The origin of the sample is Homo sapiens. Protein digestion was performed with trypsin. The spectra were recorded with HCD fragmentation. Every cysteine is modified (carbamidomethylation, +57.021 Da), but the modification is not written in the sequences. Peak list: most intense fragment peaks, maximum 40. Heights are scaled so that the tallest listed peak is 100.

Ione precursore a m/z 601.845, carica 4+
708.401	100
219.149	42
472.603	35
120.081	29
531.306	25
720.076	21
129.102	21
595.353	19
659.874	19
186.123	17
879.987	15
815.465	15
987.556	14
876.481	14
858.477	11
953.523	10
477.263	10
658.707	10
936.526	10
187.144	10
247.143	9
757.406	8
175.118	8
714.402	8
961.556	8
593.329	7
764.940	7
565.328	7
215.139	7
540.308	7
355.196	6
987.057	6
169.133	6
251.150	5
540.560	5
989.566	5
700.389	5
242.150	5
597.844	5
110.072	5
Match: FVGKTLETLPEKSVVGTSSLRR
Reliability: 99%
Intensity explained: 76%
Observed mass: 2403.351 Da
Order not fixed by the main ion series: F1-V2, G3-K4, S13-R21
Identified fragments:
708.401	100 "y13^2"
219.149	42 "a2"
472.603	35 "y13^3"
120.081	29 "immonium F"
531.306	25 "y10^2"
720.076	21 "y20^3"
129.102	21 "?"
595.353	19 "y11^2"
659.874	19 "y12^2"
186.123	17 "internal GK"
879.987	15 "y16^2"
815.465	15 "y15^2"
987.556	14 "?"
876.481	14 "b8"
858.477	11 "b8-H2O"
953.523	10 "?"
477.263	10 "?"
658.707	10 "?"
936.526	10 "y17^2"
187.144	10 "internal TL-CO"
247.143	9 "b2"
757.406	8 "?"
175.118	8 "y1"
714.402	8 "?"
961.556	8 "?"
593.329	7 "?"
764.940	7 "y14^2"
565.328	7 "?"
215.139	7 "internal TL"
540.308	7 "y20^4"
355.196	6 "internal PEK"
987.057	6 "y18^2"
169.133	6 "?"
251.150	5 "?"
540.560	5 "y20^4 isotope"
989.566	5 "b9"
700.389	5 "?"
242.150	5 "?"
597.844	5 "?"
110.072	5 "?"